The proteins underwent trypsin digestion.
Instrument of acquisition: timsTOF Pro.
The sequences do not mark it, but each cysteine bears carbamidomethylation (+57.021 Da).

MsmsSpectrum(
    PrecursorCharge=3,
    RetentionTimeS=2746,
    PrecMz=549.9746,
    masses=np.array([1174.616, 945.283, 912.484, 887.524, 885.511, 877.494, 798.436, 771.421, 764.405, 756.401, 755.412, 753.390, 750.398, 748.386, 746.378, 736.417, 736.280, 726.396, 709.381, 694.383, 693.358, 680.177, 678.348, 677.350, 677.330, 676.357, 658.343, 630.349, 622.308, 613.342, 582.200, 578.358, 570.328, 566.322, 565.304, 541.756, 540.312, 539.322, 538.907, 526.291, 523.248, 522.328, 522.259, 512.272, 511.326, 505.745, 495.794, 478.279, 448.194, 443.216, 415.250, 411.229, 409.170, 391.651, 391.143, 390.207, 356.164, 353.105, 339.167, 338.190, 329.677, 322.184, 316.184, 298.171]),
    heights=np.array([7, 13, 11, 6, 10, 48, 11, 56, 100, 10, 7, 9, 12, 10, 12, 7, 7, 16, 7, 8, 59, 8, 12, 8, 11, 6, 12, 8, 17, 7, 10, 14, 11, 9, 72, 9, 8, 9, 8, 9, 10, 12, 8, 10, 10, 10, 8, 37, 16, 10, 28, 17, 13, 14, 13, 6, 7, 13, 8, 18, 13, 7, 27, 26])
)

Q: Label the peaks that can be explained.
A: 298.171 is b3-H2O | 316.184 is b3 | 322.184 is y2 | 415.250 is b4 | 478.279 is y4 | 495.794 is y9++ | 512.272 is b5-H2O | 565.304 is y5 | 658.343 is b6 | 693.358 is y6 | 746.378 is y7-H2O | 764.405 is y7 | 771.421 is b7 | 877.494 is y8

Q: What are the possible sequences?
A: TTLVDQLLAQSGVFR - high

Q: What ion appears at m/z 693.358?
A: At m/z 693.358: y6, corresponding to the last 6 residues (QSGVFR), charge 1+.

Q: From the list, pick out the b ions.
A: b3, b4, b6 and b7.

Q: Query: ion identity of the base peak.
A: The ion at m/z 764.405 is y7, corresponding to the last 7 residues (AQSGVFR), charge 1+.

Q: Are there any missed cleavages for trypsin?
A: It has none.